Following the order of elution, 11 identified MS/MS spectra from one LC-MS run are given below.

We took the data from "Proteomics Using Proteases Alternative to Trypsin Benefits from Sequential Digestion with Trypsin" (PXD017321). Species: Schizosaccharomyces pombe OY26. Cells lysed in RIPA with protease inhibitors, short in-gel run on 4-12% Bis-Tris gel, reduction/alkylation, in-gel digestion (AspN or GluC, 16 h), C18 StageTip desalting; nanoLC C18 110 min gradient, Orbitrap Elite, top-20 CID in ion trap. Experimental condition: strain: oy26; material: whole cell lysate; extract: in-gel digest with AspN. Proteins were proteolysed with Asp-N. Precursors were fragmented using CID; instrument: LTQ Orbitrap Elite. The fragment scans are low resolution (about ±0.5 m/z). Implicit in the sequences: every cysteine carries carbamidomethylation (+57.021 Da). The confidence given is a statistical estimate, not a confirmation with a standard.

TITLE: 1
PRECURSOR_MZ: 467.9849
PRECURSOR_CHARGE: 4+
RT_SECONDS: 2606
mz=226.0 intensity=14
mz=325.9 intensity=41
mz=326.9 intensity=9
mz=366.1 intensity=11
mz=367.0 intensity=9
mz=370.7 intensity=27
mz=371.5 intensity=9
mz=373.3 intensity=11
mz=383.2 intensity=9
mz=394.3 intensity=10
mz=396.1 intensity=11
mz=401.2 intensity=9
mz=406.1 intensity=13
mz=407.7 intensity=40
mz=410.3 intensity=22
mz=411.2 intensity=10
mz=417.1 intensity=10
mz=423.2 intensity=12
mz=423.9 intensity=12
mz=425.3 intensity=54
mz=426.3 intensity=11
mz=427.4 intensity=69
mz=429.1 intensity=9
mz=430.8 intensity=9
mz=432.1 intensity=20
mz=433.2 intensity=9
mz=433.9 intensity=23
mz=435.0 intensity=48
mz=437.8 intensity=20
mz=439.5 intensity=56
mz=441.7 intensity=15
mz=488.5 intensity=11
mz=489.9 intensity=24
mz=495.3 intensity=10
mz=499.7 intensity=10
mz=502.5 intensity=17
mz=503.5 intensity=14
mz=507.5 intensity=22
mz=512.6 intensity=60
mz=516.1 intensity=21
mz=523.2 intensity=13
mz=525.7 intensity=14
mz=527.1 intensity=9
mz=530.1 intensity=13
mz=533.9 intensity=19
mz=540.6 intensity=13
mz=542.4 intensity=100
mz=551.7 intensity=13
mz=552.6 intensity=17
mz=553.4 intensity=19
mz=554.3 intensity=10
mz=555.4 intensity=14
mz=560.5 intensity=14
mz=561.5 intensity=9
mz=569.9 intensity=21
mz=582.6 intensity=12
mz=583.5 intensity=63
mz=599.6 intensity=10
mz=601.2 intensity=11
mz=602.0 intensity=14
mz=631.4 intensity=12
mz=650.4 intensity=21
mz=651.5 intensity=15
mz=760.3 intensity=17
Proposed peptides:
#1 DRTEEEMKTVPKSRY: 99%
Mods: none; Calculated mass: 1867.9098 Da; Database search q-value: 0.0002; Protein: Glutamate--cysteine ligase (gcs1, Q09768); Protein's organism: Schizosaccharomyces pombe; Residues whose order the peaks leave open: D1-T3, K8-V10, S13-Y15
Assignments: 325.9 (y5 2+); 373.3 (b3); 425.3 (y3); 426.3 (y3 isotope); 489.9 (y8 2+); 553.4 (y4); 555.4 (y9 2+); 650.4 (y5); 760.3 (b6)

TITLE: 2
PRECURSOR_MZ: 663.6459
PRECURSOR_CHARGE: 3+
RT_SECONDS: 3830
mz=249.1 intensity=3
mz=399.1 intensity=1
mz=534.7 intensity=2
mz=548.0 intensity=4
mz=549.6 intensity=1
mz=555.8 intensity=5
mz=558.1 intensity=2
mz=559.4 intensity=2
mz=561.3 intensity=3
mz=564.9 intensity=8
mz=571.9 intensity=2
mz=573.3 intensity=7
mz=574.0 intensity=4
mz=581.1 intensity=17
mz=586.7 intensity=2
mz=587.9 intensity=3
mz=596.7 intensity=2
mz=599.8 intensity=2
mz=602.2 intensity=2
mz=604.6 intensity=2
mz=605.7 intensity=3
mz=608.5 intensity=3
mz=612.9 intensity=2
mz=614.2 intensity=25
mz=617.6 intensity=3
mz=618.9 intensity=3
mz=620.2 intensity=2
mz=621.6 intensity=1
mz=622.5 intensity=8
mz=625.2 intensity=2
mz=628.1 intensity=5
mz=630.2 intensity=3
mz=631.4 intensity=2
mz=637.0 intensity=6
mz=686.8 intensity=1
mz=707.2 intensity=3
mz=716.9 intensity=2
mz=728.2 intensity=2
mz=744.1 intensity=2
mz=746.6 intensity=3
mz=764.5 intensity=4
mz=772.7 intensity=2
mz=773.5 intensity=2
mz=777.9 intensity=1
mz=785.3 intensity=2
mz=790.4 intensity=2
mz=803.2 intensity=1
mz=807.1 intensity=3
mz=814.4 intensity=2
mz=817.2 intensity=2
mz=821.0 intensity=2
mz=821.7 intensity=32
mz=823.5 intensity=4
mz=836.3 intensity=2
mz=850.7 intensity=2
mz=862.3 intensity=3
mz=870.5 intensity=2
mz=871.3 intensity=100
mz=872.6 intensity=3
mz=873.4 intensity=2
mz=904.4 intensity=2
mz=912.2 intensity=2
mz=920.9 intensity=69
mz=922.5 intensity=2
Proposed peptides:
#1 DIKRENETGEAPADDVVM: 90%
Mods: none; Calculated mass: 1987.9157 Da; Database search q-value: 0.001; Protein: Cell division cycle protein 48 (cdc48, Q9P3A7); Protein's organism: Schizosaccharomyces pombe; Residues whose order the peaks leave open: D1-A11, P12-D15
Assignments: 249.1 (y2); 581.1 (b16 3+); 614.2 (b17 3+ or a5); 622.5 (b11 2+); 821.7 (b15 2+); 871.3 (b16 2+); 920.9 (b17 2+)

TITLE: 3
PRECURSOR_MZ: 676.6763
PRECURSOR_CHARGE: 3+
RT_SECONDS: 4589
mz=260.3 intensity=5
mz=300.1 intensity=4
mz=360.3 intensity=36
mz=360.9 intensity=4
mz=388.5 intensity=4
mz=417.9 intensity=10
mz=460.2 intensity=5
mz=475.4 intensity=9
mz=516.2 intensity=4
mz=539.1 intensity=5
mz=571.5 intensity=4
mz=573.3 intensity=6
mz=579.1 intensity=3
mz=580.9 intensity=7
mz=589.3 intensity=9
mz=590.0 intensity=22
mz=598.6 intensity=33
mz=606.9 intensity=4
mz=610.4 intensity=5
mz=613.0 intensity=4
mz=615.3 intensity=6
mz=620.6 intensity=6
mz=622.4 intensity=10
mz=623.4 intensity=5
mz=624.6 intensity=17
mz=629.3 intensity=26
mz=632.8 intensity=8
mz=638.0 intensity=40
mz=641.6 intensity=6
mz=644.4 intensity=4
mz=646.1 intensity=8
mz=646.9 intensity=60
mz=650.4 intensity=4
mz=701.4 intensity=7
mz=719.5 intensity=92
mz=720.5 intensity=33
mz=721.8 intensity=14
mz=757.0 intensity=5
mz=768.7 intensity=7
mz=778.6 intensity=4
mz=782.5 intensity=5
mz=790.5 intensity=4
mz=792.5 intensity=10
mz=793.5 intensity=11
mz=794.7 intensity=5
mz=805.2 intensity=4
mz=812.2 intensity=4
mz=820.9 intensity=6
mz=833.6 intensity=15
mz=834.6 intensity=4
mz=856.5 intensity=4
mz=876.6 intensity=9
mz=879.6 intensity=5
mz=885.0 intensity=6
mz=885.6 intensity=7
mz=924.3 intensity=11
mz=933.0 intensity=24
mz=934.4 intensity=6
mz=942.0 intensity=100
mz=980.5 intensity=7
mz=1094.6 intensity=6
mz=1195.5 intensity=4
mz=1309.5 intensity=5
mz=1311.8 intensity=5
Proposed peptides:
#1 DALLHNQSTNTNPFSKLQ: 99%
Mods: none; Calculated mass: 2027.0072 Da; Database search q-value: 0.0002; Protein: Pyruvate carboxylase (pyr1, Q9UUE1); Protein's organism: Schizosaccharomyces pombe; Residues whose order the peaks leave open: D1-L3, L4-Q7, L17-Q18
Assignments: 260.3 (y2); 300.1 (b3); 360.3 (y6 2+); 388.5 (y3); 475.4 (y4); 589.3 (b11-H2O 2+); 598.6 (b11 2+); 622.4 (y5); 623.4 (y5 isotope); 701.4 (y6-H2O); 719.5 (y6); 720.5 (y6 isotope); 792.5 (b7); 820.9 (b15 2+); 833.6 (y7); 834.6 (y7 isotope); 879.6 (b8); 885.0 (b16 2+); 980.5 (b9); 1094.6 (b10); 1195.5 (b11); 1309.5 (b12)

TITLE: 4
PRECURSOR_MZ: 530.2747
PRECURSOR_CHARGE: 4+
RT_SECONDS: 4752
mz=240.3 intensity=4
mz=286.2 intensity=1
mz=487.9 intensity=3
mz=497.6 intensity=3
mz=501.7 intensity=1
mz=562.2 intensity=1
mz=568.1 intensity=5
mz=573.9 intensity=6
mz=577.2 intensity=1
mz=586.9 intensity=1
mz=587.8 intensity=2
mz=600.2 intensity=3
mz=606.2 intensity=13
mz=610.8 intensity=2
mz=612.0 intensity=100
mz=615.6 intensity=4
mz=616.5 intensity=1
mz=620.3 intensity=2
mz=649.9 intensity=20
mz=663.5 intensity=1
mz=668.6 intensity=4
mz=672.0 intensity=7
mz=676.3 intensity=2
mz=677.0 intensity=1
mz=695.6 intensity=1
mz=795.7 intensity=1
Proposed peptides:
#1 DGINETHIQHFIKKFYAG: 90%
Mods: none; Calculated mass: 2117.0694 Da; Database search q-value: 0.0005; Protein: Fatty acid synthase subunit beta (fas1, Q9UUG0); Protein's organism: Schizosaccharomyces pombe; Residues whose order the peaks leave open: D1-I3, N4-I8, Q9-G18
Assignments: 612.0 (y15 3+); 620.3 (y10 2+)

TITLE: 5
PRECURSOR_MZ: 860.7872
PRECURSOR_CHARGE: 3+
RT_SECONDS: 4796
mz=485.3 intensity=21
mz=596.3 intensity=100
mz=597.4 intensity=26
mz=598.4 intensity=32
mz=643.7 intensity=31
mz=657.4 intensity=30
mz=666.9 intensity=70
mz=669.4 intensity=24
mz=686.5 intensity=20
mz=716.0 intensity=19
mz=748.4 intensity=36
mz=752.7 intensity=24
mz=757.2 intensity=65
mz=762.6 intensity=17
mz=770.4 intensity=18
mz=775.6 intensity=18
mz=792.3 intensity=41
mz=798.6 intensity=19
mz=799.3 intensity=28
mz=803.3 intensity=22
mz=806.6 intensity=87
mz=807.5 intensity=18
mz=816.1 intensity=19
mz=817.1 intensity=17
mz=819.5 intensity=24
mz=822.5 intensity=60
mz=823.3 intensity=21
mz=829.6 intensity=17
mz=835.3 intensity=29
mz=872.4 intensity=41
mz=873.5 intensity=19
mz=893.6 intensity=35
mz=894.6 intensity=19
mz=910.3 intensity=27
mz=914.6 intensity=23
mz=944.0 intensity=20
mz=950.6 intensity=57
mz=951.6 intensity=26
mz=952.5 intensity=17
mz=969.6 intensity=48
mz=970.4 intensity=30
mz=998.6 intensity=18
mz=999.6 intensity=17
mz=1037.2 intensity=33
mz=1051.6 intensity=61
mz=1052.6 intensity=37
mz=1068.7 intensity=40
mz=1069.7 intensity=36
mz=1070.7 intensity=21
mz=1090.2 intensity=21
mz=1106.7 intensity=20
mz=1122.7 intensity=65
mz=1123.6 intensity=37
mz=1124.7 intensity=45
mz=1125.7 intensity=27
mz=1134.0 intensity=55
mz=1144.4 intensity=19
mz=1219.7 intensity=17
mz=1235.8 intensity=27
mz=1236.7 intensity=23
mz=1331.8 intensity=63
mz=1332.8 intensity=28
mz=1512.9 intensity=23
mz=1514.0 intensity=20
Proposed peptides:
#1 DAKSQLTQPVPFAKACGSGKTLLY: 90%
Mods: only the fixed ones; Calculated mass: 2579.3418 Da; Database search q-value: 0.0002; Protein: Mannose-6-phosphate isomerase (pmi40, O43014); Protein's organism: Schizosaccharomyces pombe; Residues whose order the peaks leave open: D1-K3, Q5-P9, P11-K14, C16-S18, G19-Y24
Assignments: 757.2 (y14 2+); 792.3 (b15 2+); 806.6 (y15 2+); 872.4 (b16 2+ or b8); 910.3 (y17-H2O 2+); 944.0 (b18 2+); 969.6 (b9 or y18 2+); 998.6 (y9); 1051.6 (b10-NH3 or y10-H2O); 1068.7 (b10); 1069.7 (y10); 1070.7 (y10 isotope); 1090.2 (y20 2+); 1134.0 (y21 2+); 1512.9 (y14); 1514.0 (y14 isotope)

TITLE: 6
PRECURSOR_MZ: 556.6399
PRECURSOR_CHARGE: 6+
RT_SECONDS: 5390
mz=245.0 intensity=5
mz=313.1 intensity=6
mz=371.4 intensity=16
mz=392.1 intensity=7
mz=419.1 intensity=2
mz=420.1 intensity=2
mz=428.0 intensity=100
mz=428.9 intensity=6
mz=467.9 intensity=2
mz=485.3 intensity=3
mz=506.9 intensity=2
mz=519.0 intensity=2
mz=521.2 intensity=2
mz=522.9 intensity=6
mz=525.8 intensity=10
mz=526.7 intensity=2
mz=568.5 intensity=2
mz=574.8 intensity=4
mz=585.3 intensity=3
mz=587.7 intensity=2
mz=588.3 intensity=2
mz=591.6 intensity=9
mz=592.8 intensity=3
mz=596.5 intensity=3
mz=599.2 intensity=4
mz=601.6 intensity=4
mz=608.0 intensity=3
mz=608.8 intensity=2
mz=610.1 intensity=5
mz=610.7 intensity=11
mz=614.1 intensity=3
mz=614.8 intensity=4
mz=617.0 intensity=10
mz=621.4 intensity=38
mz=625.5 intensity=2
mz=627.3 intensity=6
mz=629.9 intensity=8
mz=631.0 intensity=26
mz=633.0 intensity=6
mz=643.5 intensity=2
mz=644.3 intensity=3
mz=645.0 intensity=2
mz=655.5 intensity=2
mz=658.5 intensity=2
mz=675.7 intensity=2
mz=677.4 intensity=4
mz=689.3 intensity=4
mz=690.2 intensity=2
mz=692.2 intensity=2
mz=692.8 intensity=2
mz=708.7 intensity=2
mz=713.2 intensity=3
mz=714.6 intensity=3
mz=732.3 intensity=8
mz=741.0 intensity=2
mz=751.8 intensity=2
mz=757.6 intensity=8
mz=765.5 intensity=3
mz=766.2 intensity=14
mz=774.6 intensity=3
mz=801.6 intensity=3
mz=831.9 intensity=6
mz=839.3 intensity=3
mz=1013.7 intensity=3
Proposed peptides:
#1 DATGPKHINMEISRAQFEKLVDPLVRRTI: 90%
Mods: none; Calculated mass: 3333.7980 Da; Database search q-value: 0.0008; Protein: Iron-sulfur cluster biogenesis chaperone, mitochondrial (ssc1, P22774); Protein's organism: Schizosaccharomyces pombe; Residues whose order the peaks leave open: D1-E18, L20-D22, V25-I29
Assignments: 371.4 (y3-H2O); 428.0 (y7 2+); 591.6 (y10 2+); 644.3 (y5); 757.6 (y6); 1013.7 (b18 2+)

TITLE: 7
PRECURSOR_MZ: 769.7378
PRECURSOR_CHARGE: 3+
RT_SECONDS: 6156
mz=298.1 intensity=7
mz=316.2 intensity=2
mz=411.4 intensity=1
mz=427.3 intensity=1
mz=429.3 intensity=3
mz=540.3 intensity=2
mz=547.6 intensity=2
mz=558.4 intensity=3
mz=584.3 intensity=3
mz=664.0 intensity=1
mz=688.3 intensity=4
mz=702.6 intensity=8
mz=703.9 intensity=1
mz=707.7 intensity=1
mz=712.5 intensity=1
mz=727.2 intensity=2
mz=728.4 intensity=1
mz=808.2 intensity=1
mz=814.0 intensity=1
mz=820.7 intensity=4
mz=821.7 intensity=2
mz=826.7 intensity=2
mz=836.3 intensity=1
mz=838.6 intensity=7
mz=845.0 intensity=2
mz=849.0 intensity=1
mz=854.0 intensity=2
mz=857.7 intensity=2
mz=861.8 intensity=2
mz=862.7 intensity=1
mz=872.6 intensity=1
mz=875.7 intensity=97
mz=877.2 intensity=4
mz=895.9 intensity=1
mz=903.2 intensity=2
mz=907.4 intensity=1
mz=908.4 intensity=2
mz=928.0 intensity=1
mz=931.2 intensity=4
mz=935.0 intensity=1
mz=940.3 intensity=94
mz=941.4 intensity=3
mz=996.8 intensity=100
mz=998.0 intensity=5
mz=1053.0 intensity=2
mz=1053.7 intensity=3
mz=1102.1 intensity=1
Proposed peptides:
#1 DSIIEPISFIVPRRSESFQS: 90%
Mods: none; Calculated mass: 2306.1907 Da; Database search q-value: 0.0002; Protein: Coronin-like protein crn1 (crn1, O13923); Protein's organism: Schizosaccharomyces pombe; Residues whose order the peaks leave open: D1-S2, P6-S20
Assignments: 298.1 (b3-H2O); 316.2 (b3); 429.3 (b4); 584.3 (y15 3+); 702.6 (y18 3+); 875.7 (y15 2+); 931.2 (y16-H2O 2+); 940.3 (y16 2+); 996.8 (y17 2+)

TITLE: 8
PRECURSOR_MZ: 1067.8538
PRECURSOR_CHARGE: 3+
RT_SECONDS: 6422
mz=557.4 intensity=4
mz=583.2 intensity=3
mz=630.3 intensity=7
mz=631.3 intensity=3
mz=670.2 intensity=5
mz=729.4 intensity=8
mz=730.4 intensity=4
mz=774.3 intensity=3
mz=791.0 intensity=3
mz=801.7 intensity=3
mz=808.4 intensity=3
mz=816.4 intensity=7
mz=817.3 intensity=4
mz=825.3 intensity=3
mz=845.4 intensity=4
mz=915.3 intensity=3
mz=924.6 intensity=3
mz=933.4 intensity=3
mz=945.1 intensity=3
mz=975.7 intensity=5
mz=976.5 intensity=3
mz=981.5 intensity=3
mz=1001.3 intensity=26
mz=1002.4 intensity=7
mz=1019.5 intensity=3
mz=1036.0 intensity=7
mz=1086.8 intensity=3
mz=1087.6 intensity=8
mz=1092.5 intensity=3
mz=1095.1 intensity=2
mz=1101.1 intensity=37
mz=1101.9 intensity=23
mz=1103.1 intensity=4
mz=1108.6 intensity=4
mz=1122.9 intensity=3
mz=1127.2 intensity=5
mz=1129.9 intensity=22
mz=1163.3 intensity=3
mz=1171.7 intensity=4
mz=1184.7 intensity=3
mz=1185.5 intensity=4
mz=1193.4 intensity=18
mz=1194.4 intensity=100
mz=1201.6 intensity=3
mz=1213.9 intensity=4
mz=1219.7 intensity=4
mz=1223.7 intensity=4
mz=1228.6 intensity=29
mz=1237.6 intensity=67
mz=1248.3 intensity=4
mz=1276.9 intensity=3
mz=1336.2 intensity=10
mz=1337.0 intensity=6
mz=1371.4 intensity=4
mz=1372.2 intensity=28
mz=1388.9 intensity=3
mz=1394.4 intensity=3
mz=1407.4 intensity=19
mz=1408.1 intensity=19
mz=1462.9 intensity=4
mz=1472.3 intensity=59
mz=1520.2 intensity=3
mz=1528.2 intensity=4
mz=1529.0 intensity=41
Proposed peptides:
#1 DRDQDGNITSNELGVVMRSLGQSPTAAELQ: 90%
Mods: none; Calculated mass: 3200.5368 Da; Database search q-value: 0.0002; Protein: Calmodulin (cam1, P05933); Protein's organism: Schizosaccharomyces pombe; Residues whose order the peaks leave open: D1-D5, G6-R18, S19-L20, P24-T25, E28-Q30
Assignments: 630.3 (b5); 631.3 (b5 isotope); 729.4 (y7); 730.4 (y7 isotope); 816.4 (y8); 817.3 (y8 isotope); 1001.3 (y10 or b18 2+); 1101.1 (b20 2+); 1129.9 (b21 2+); 1193.4 (b22 2+); 1201.6 (y12); 1237.6 (b23 2+); 1336.2 (b25 2+); 1407.4 (b27 2+)

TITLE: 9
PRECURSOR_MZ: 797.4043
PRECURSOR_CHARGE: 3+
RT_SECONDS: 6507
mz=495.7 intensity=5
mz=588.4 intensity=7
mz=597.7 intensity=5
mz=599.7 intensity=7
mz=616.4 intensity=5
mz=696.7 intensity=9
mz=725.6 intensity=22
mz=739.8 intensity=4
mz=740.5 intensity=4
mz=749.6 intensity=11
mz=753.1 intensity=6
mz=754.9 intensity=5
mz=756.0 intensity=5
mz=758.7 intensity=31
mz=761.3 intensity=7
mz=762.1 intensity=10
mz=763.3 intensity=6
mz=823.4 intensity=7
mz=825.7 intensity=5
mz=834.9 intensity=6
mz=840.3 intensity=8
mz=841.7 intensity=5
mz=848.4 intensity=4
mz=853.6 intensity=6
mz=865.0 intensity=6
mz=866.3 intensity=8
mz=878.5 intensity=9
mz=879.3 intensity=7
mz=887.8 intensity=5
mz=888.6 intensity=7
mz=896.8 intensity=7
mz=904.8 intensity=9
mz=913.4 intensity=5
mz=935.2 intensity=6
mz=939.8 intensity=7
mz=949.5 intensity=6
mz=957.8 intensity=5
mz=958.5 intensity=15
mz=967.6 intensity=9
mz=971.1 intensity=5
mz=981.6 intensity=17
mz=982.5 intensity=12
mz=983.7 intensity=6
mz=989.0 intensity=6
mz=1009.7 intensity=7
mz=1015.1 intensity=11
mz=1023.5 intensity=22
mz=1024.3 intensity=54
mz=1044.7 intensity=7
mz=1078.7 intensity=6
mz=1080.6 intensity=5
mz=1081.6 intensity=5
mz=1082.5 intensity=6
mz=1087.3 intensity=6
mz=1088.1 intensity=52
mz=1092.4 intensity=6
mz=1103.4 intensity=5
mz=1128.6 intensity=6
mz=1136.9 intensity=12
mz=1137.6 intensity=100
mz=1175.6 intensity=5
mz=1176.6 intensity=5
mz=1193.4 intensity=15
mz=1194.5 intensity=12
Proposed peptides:
#1 DAPSFEEQSTTPEILETGIKVV: 90%
Mods: none; Calculated mass: 2389.1901 Da; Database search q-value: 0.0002; Protein: ATP synthase subunit beta, mitochondrial (atp2, P22068); Protein's organism: Schizosaccharomyces pombe; Residues whose order the peaks leave open: D1-T10, P12-E16, T17-I19, K20-V21
Assignments: 616.4 (y6); 1023.5 (b19 2+); 1092.4 (b10); 1136.9 (b21 2+); 1193.4 (b11); 1194.5 (b11 isotope)

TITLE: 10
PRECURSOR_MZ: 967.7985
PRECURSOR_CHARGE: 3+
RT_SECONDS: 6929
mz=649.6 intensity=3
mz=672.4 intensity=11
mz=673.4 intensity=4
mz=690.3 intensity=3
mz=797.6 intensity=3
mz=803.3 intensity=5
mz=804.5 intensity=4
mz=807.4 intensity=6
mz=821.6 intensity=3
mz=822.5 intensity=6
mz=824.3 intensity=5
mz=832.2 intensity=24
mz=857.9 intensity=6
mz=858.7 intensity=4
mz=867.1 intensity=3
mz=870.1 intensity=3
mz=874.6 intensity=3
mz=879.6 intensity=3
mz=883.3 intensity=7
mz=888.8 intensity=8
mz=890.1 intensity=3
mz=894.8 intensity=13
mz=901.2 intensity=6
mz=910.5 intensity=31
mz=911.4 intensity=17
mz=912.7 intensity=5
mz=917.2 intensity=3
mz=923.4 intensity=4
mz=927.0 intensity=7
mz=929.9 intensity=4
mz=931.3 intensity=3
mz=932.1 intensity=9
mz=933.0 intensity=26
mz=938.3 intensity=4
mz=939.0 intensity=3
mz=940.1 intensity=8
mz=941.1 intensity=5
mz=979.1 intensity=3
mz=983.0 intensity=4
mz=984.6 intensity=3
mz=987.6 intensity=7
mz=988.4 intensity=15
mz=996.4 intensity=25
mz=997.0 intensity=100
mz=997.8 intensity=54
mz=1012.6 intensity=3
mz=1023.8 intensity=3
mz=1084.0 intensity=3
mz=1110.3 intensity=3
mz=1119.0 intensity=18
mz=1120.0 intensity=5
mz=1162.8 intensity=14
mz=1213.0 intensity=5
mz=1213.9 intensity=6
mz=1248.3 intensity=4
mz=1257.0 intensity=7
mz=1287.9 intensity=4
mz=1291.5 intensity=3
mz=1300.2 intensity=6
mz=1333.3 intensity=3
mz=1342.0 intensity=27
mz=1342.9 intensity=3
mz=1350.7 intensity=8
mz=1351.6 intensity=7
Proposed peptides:
#1 DYTKECIASGFTMARFLPFSTSSTLA: 90%
Mods: only the fixed ones; Calculated mass: 2900.3725 Da; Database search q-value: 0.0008; Protein: Multifunctional protein ura1 (ura1, Q09794); Protein's organism: Schizosaccharomyces pombe; Residues whose order the peaks leave open: D1-G10, F11-L17, P18-F19, S20-A26
Assignments: 888.8 (y16 2+); 910.5 (y9); 911.4 (y9 isotope); 996.4 (y19 2+ or b17 2+); 1119.0 (b19 2+)

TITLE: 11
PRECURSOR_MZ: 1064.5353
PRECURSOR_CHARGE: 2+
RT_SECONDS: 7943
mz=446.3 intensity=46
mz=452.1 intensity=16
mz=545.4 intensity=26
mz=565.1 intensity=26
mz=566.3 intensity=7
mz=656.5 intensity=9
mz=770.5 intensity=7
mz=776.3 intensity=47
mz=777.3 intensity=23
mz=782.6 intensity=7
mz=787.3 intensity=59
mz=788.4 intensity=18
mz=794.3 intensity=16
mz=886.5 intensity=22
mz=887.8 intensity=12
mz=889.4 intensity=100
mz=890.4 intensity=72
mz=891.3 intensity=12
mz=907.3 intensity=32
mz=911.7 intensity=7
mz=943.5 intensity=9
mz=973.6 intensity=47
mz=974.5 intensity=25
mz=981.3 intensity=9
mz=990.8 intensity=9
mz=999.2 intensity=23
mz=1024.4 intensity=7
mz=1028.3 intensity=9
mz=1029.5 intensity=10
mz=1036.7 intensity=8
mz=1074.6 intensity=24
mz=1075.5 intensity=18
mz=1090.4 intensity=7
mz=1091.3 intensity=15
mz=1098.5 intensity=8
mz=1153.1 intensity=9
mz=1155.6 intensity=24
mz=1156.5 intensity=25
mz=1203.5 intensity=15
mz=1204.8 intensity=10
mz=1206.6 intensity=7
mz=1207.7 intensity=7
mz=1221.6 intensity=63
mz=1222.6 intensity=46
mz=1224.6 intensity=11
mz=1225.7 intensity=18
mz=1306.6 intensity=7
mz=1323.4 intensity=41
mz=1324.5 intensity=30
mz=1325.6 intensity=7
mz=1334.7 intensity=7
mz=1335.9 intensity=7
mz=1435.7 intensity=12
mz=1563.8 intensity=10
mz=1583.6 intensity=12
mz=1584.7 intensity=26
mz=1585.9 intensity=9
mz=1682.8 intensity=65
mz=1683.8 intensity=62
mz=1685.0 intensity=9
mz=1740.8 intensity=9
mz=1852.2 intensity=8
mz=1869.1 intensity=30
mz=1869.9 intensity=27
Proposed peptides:
#1 [Acetyl]-MDYIQTLFTSVNQVGEKI: 99%
Mods: acetylation on the N-terminus; Calculated mass: 2127.0558 Da; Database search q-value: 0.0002; Protein: Probable mitochondrial import receptor subunit tom40 (tom40, O13656); Protein's organism: Schizosaccharomyces pombe; Residues whose order the peaks leave open: M1-Y3, N12-Q13, G15-I18
Assignments: 446.3 (y4); 452.1 (b3); 545.4 (y5); 565.1 (b4); 566.3 (b4 isotope); 770.5 (y7-NH3); 776.3 (b6-H2O); 782.6 (y14 2+); 787.3 (y7); 788.4 (y7 isotope); 794.3 (b6); 886.5 (y8); 889.4 (b7-H2O); 890.4 (b7-H2O isotope); 907.3 (b7); 911.7 (y16-H2O 2+); 973.6 (y9); 974.5 (y9 isotope); 1074.6 (y10); 1075.5 (y10 isotope); 1155.6 (b9); 1221.6 (y11); 1222.6 (y11 isotope); 1224.6 (b10-H2O); 1334.7 (y12); 1435.7 (y13); 1563.8 (y14); 1583.6 (b13); 1682.8 (b14); 1683.8 (b14 isotope)